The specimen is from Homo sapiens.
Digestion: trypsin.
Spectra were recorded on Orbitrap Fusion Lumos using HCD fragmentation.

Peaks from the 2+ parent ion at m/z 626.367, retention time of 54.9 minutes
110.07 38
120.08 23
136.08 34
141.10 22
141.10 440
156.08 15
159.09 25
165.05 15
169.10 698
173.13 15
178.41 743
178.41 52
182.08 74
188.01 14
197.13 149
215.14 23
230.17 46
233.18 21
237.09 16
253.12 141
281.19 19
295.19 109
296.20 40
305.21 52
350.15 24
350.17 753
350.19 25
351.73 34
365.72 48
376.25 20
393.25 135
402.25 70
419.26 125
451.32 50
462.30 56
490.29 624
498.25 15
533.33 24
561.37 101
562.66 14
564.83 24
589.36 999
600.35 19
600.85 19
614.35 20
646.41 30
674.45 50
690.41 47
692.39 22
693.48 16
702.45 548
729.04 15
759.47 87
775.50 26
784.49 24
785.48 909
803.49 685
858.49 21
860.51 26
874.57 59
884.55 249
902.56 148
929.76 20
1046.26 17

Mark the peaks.
182.08 y1+ +Y; 253.12 y2+ +A; 350.17 y3+ +P; 419.26 b1+ +[TMTpro]-N; 490.29 b2+ +A; 589.36 b3+ +V; 702.45 b4+ +I; 803.49 b5+ +T; 902.56 b6+ +V; 785.48 b5-H2O+; 884.55 b6-H2O+; 462.30 a2+; 561.37 a3+; 674.45 a4+; 775.50 a5+; 874.57 a6+; 141.10 int(PA-CO); 169.10 int(PA); 197.13 int(VP); 215.14 int(IT); 136.08 immonium Y; 305.21 cleaved tag

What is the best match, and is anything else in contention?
{"[TMTpro]-NAVITVPAY": "99%"}

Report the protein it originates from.
Heat shock 70 kDa protein 1-like (HSPA1L, P34931), residues 143 to 151; it is shared, with other genes numbering 2.

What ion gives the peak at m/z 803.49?
It is b5+ at m/z 803.49: the first 5 residues (NAVIT), charge 1+.

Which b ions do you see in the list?
b1, b2, b3, b4, b5 and b6.

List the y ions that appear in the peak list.
y1, y2 and y3.